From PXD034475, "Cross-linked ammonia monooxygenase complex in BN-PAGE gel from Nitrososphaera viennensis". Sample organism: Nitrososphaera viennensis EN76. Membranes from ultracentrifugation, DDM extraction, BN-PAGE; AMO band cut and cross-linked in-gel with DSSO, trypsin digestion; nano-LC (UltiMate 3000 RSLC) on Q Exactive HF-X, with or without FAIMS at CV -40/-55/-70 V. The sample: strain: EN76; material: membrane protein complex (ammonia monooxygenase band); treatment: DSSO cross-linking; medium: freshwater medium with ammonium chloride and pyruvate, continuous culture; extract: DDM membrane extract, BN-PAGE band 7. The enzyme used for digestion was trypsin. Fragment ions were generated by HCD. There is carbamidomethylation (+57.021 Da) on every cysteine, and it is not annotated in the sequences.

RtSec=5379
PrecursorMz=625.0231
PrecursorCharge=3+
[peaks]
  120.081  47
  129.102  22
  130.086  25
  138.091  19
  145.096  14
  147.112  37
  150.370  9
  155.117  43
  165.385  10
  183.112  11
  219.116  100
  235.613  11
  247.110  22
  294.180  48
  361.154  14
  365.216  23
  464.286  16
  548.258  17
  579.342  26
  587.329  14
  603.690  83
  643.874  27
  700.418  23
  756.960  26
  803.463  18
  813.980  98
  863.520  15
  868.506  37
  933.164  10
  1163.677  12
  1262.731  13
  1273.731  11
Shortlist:
  M(ox)VNLLLVRDPLEVAFK (prob. 99%)
Modifications: oxidation on M1
Monoisotopic mass: 1872.0543 Da
Precursor error: -3.6 ppm
Share of listed intensity explained: 71%
Cleavages seen: 9 of 15
Taxon: Nitrososphaera viennensis
Order taken from the database: L6-D9, P10-E12
Matched peaks:
- a2, 219.116
- y14^2, 813.980
- p-CH4SO^3, 603.690
- y2, 294.180
- imm F, 120.081
- y1, 147.112
- y11^2, 643.874
- y13^2, 756.960
- y1-NH3, 130.086
- y3, 365.216
- b2, 247.110
- y1-H2O, 129.102
- y7, 803.463
- y4, 464.286
- y15^2, 863.520
- b3, 361.154
- b11-H2O, 1262.731
- y3^2, 183.112